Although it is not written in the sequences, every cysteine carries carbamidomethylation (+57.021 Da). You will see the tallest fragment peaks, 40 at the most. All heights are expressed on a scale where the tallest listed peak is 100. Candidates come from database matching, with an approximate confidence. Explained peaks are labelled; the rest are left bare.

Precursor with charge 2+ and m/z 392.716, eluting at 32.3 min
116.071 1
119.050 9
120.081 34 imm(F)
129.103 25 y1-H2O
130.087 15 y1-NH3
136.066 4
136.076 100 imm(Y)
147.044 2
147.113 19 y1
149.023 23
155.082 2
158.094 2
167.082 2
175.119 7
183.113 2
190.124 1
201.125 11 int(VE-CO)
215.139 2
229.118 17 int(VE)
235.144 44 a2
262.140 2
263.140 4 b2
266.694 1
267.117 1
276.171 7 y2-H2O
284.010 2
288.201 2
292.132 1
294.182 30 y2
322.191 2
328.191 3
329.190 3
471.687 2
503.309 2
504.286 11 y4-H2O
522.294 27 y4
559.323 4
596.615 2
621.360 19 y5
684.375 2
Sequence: YVEVFK
Reliability: strong, 90%
Molecular formula: C39H57N7O10
Calculated mass: 783.4167 Da
Intensity explained: 81%

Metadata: The sample is from Homo sapiens. The sample was digested using trypsin. Fragmentation method: HCD.